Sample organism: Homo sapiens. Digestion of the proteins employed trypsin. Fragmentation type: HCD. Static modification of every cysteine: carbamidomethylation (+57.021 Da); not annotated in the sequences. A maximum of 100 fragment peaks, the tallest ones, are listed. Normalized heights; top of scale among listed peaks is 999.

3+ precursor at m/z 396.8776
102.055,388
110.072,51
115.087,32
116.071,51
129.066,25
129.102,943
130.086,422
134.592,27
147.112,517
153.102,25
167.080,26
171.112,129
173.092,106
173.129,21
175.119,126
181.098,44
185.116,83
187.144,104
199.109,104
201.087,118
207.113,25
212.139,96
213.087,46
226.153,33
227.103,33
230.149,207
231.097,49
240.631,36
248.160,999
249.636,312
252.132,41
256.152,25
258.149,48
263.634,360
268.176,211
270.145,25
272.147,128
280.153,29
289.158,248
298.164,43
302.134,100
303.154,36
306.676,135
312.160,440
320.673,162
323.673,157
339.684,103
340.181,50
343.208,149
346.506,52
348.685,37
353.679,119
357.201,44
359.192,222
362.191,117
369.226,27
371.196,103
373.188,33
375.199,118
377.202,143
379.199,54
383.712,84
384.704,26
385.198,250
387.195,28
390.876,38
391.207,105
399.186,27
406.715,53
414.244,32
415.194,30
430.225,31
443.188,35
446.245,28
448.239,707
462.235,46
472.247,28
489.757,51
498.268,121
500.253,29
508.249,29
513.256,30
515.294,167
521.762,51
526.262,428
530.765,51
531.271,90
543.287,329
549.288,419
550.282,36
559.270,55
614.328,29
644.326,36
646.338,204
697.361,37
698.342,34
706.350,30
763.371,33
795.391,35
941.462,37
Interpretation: KREEPTAETK (99%)
Mods: none; Elemental formula: C49H85N15O19; Mass error: -3.1 ppm; Matched intensity: 70%; Cleavages seen: 8 of 9; Protein match: tRNA (adenine(58)-N(1))-methyltransferase non-catalytic subunit TRM6 (TRMT6, Q9UJA5); Taxon: Homo sapiens; Neutral mass: 1187.611 Da; Order not shown by the fragments: R2-E3
Assignments:
102.06,imm(E)
116.07,y2-NH3++
129.10,y1-H2O
130.09,y1-NH3
134.59,b2-NH3++
147.11,y1
173.09,internal TA
201.09,internal AE
213.09,internal ET-H2O
227.10,internal EP
230.15,y2-H2O
231.10,internal ET
248.16,y2
252.13,internal PTA-H2O
263.63,b4-NH3++
268.18,b2-NH3
270.15,internal PTA
272.15,b4++
302.13,internal TAE
312.16,b5-NH3++
320.67,b5++
323.67,y6++
359.19,y3-H2O
362.19,b6-H2O++
371.20,b6++
377.20,y3
390.88,p-H2O+++
399.19,internal EPTA
406.72,b7++
414.24,b3
415.19,internal REE
430.23,y4-H2O
448.24,y4
462.24,b8-H2O++
515.29,a4
521.76,b9++
526.26,b4-NH3
530.77,y9++
531.27,y5-H2O
543.29,b4
549.29,y5
646.34,y6
795.39,b7-NH3
941.46,b8